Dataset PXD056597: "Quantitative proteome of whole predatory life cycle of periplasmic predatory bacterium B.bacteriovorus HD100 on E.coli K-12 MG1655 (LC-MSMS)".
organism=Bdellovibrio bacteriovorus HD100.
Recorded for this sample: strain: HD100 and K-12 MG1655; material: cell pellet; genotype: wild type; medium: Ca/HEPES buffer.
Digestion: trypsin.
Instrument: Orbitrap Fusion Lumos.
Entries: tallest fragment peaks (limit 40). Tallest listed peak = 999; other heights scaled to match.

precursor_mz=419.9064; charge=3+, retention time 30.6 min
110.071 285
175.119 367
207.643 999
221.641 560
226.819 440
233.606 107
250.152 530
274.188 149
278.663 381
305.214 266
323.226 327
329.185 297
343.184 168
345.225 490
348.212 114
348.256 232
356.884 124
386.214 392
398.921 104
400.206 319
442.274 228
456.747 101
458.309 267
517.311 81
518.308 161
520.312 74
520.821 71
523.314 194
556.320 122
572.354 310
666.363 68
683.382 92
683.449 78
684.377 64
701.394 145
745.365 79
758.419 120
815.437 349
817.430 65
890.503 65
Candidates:
- (tmtpro)-HGGENLAVR with an M+1 precursor	0.90
- (tmtpro)-HLM(ox)PNAVR	0.05
The fragments do not clearly separate these candidates.
Theoretical neutral mass: 1255.6958 Da
Matched intensity: 56%
Bonds covered: 8 of 8
Labelled peaks under the best match: Imm-H 110.071, y1+ 175.119, b1++ 221.641, b2++ 250.152, y2+ 274.188, b3++ 278.663, tag ion 305.214, b4++ 343.184, y3+ 345.225, b5++ 400.206, b1+ 442.274, b6++ 456.747, y4+ 458.309, b3+ 556.320, y5+ 572.354, y6-H2O+ 683.382, y6+ 701.394, y7+ 758.419, y8+ 815.437